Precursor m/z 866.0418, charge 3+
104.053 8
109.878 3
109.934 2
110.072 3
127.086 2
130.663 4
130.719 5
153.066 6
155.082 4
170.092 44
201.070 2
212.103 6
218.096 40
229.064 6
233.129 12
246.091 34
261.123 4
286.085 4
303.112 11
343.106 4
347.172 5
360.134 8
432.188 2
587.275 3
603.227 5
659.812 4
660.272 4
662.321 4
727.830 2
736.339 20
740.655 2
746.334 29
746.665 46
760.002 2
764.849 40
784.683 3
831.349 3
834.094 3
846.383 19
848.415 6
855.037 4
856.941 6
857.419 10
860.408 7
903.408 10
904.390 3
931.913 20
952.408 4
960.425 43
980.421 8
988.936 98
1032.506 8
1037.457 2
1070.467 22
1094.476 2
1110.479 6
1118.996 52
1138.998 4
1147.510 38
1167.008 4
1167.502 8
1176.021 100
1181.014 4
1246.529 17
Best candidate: NMGGPYGGGNYGPGGSGGSGGYGGRSRY
Posterior probability: 0.90
Calculated mass: 2595.0945 Da
Precursor mass error: +3.5 ppm
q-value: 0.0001
Protein match: Heterogeneous nuclear ribonucleoproteins A2/B1 (Hnrnpa2b1, O88569)
Organism: Mus musculus
Peak annotations:
104.053 8 immonium M
109.878 3 none
109.934 2 none
110.072 3 none
127.086 2 int(GP-CO)
130.663 4 none
130.719 5 none
153.066 6 none
155.082 4 int(GP)
170.092 44 none
201.070 2 none
212.103 6 int(GGP)
218.096 40 a2
229.064 6 b2-NH3
233.129 12 int(PY-CO)
246.091 34 b2
261.123 4 int(PY)
286.085 4 b3-NH3
303.112 11 b3
343.106 4 b4-NH3
347.172 5 none
360.134 8 b4
432.188 2 int(NYGP)
587.275 3 y12++
603.227 5 b6-NH3
659.812 4 none
660.272 4 none
662.321 4 none
727.830 2 y16-NH3++
736.339 20 y16++
740.655 2 none
746.334 29 none
746.665 46 none
760.002 2 none
764.849 40 y17++
784.683 3 none
831.349 3 none
834.094 3 none
846.383 19 y18++
848.415 6 none
855.037 4 none
856.941 6 none
857.419 10 none
860.408 7 none
903.408 10 y19++
904.390 3 none
931.913 20 y20++
952.408 4 none
960.425 43 y21++
980.421 8 y22-NH3++
988.936 98 y22++
1032.506 8 none
1037.457 2 none
1070.467 22 y23++
1094.476 2 none
1110.479 6 y24-NH3++
1118.996 52 y24++
1138.998 4 y25-NH3++
1147.510 38 y25++
1167.008 4 y26-H2O++
1167.502 8 y26-NH3++
1176.021 100 y26++
1181.014 4 none
1246.529 17 none

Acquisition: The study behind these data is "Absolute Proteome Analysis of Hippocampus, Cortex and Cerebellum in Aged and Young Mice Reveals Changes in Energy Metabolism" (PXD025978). Origin (species): Mus musculus. Sample details: strain: C57BL/10J; extract: SDS lysate, MED FASP LysC and trypsin digest. The proteins had been digested by trypsin. Tandem mass spectra were obtained on Q Exactive HF by means of HCD fragmentation.